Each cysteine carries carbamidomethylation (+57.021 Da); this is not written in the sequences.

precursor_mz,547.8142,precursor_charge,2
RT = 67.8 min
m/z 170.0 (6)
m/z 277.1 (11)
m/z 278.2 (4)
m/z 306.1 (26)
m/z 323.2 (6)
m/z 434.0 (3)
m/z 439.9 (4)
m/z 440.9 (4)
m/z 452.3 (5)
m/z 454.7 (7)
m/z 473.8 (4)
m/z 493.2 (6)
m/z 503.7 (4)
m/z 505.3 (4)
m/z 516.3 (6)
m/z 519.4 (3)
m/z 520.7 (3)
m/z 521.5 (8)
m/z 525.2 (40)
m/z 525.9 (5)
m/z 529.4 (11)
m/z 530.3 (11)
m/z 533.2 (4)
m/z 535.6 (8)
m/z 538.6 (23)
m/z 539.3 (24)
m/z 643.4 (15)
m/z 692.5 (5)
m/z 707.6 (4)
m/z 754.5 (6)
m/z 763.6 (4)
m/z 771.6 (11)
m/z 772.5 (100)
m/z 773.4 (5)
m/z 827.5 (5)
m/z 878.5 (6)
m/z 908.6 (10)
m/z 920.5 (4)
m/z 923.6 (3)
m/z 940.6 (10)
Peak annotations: y5 = 643.4 | y6 +E = 772.5 | y7 +K(+8.01) = 908.6 | y7(2+) = 454.7 | b2 +WK(+8.01) = 323.2 | b3 +E = 452.3 | b6 +FEV = 827.5 | b7 +I = 940.6 | y6-H2O = 754.5 | b2-NH3 = 306.1 | b7-NH3 = 923.6 | y6 13C = 773.4
Match: WK(+8.01)EFEVIK(+8.01)
P(correct): 99%
Elemental formula: C41[13C]12H79N7[15N]4O13; Theoretical neutral mass: 1093.6143 Da; Mass error: -0.4 ppm; Source protein: DUF2188 domain-containing protein (NWMN_2406, A0A0H3KIU5); Residues: 36-43; Protein's organism: Staphylococcus aureus; Neutral mass: 1093.614 Da; Residues the ladder does not order: F4-V6

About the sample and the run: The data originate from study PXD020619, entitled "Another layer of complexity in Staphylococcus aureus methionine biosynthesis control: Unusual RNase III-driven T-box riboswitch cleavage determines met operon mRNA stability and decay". Organism: Staphylococcus aureus subsp. aureus str. Newman. The peptides result from digestion with trypsin. Fragmentation technique: CID. MS2 resolution: low (0.5 m/z tolerance).